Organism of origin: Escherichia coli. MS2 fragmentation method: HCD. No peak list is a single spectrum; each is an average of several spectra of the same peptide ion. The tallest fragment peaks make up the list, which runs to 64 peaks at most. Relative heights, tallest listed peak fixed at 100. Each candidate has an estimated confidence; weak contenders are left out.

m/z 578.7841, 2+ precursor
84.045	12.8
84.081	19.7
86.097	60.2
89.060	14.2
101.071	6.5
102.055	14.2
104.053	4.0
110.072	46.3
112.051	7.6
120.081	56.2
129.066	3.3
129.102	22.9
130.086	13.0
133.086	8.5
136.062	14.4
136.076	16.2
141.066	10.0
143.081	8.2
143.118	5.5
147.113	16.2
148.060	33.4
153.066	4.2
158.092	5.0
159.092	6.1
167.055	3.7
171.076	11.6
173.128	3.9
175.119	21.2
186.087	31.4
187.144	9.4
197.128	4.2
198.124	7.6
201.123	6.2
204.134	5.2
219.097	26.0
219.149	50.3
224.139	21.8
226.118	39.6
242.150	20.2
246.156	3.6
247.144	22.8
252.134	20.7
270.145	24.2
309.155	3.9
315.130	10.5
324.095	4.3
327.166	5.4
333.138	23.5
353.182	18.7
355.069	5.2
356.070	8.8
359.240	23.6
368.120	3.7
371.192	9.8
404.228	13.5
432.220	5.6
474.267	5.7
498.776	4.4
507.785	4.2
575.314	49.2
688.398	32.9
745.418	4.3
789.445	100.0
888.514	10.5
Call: S(+79.97)TVTITDLAR (confidence 60%); ST(+79.97)VTITDLAR (confidence 35%)
Source protein: Histidinol-phosphate aminotransferase (hisC, P06986) | Protein's organism: Escherichia coli
Annotated peaks (best match): y1 +R (175.119), y2 +A (246.156), y3 +L (359.240), y4 +D (474.267), y5 +T (575.314), y6 +I (688.398), y7 +T (789.445), y8 +V (888.514), b3 +S(+79.97)TV (368.120), y1-17 (158.092), b2-98 (171.076), b3-98 (270.145), b4-98 (371.192), immonium L/I (86.097)